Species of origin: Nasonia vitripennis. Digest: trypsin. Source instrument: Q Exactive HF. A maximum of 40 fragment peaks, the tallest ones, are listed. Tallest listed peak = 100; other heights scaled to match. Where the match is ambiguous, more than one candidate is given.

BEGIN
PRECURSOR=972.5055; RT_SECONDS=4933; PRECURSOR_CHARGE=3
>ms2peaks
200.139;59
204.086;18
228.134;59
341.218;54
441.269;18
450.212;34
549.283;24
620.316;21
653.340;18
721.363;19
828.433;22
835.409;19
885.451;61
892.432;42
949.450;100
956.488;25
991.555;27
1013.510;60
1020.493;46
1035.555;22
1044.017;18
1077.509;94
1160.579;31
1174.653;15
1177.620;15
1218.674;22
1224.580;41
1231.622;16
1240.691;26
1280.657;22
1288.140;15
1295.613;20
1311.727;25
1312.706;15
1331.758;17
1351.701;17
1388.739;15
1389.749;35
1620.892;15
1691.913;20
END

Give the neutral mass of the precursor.
Evaluating 3 × (m/z − 1.00728) gives 2914.495 Da.

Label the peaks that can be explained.
450.212 -> y3 +QM(ox)R | 549.283 -> y4 +V | 620.316 -> y5 +A | 721.363 -> y6 +T | 835.409 -> y7 +N | 892.432 -> y8 +G | 949.450 -> y9 +G | 1020.493 -> y10 +A | 1077.509 -> y11 +G | 1224.580 -> y12 +F | 1295.613 -> y13 +A | 1288.140 -> y26^2 | 228.134 -> b2 +NL | 341.218 -> b3 +I | 1218.674 -> b12 | 1331.758 -> b13 +L | 1620.892 -> b16 +SMA | 1691.913 -> b17 +A | 828.433 -> y8-CH4SO | 885.451 -> y9-CH4SO | 956.488 -> y10-CH4SO | 1013.510 -> y11-CH4SO | 1160.579 -> y12-CH4SO | 1231.622 -> y13-CH4SO | 1044.017 -> y21-NH3^2 | 200.139 -> a2

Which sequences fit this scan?
NLISSPLSAHVVLSMAAFGAGGNTAVQM(ox)R
ID confidence: 99%